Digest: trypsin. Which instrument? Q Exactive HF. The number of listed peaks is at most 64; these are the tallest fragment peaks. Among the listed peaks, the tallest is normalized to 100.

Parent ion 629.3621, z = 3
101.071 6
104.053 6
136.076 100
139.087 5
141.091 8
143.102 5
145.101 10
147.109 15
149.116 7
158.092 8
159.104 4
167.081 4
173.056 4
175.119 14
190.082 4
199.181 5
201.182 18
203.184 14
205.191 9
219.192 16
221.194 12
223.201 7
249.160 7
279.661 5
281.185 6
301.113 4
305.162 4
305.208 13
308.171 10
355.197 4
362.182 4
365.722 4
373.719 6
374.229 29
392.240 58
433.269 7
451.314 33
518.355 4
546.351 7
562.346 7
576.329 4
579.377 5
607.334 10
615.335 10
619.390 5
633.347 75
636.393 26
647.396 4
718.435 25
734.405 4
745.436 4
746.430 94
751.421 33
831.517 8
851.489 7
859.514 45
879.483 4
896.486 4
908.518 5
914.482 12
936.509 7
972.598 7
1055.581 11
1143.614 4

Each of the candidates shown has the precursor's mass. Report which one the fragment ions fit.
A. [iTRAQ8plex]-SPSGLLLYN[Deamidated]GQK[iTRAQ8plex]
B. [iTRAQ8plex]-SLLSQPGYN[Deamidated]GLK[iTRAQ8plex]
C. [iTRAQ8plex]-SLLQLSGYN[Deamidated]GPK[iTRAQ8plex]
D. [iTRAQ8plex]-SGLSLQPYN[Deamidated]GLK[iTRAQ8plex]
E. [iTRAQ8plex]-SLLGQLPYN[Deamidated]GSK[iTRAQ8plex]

[iTRAQ8plex]-SPSGLLLYN[Deamidated]GQK[iTRAQ8plex], labeled A.

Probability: 0.99
Ions assigned: 451.31 is y(1) | 579.38 is y(2) | 636.39 is y(3) | 751.42 is y(4) | 914.48 is y(5) | 392.24 is b(1) | 576.33 is b(3) | 633.35 is b(4) | 746.43 is b(5) | 859.51 is b(6) | 972.60 is b(7) | 562.35 is y(2)-NH3 | 615.34 is b(4)-H2O | 718.44 is a(5) | 831.52 is a(6) | 173.06 is internal-N[Deamidated]G | 301.11 is internal-N[Deamidated]GQ | 355.20 is internal-PSGL | 101.07 is immonium Q | 136.08 is immonium Y